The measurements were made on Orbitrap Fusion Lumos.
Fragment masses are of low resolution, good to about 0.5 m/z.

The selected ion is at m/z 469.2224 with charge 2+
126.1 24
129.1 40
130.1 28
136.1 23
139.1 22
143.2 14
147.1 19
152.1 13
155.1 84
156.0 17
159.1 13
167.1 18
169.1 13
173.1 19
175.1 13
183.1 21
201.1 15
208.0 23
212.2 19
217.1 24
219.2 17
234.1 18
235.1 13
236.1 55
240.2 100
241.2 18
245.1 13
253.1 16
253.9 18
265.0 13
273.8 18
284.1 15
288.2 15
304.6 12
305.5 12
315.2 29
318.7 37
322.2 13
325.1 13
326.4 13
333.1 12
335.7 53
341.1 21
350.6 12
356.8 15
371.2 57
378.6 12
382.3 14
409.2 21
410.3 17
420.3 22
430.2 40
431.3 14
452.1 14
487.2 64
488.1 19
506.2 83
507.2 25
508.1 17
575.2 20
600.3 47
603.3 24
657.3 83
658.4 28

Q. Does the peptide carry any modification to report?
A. Yes. Modification(s): phosphorylation on S1.

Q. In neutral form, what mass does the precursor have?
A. Subtract 1.00728 from the m/z and multiply the result by 2: 936.430 Da.

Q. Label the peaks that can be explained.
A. 147.1: y1 | 333.1: y3 | 430.2: y4 | 487.2: y5 | 600.3: y6 | 657.3: y7 | 129.1: y1-H2O | 183.1: b2-H3PO4 | 240.2: b3-H3PO4 | 253.1: a2 | 431.3: y4 13C | 488.1: y5 13C | 658.4: y7 13C

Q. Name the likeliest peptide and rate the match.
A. S(ph)LGLGPGEK (prob. 0.99)

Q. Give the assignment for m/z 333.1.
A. You are looking at y3 at m/z 333.1, which corresponds to the last 3 residues (GEK), charge 1+.

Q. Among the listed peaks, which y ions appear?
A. y1, y3, y4, y5, y6 and y7.

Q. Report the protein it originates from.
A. S1 RNA-binding domain-containing protein 1 (Srbd1, Q497V5), residues 951 to 959.